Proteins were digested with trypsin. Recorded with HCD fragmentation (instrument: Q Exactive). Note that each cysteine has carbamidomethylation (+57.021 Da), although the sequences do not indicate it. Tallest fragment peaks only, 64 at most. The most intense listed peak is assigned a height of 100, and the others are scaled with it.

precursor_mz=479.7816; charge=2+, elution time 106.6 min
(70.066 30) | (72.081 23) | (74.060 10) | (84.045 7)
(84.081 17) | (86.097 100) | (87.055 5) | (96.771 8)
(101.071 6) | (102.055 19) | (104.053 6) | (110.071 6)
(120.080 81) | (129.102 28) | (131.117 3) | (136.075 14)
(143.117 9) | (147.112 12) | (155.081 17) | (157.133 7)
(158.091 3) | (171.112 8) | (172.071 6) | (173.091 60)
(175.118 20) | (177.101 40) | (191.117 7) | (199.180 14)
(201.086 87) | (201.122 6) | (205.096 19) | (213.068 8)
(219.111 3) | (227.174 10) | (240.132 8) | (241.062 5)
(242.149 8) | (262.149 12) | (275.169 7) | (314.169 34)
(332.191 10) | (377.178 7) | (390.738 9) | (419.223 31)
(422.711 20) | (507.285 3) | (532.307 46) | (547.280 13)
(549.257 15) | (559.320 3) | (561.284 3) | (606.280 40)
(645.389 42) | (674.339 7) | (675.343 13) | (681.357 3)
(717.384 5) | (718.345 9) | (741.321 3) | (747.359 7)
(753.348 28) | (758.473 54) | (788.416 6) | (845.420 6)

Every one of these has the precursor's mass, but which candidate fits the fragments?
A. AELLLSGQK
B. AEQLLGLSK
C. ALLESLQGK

Answer: A
Ion matches (b and y): 9 for A, 3 for B and 3 for C.

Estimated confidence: very strong, 99%
Peak identities: E-H2O immonium 84.05, K-NH3 immonium 84.08, L/I immonium 86.10, Q immonium 101.07, E immonium 102.06, y1-H2O 129.10, y1 147.11, a2 173.09, int(LL-CO) 199.18, b2 201.09, int(LS) 201.12, int(LL) 227.17, y2 275.17, b3 314.17, y3 332.19, y4 419.22, y5 532.31, y6 645.39, y7 758.47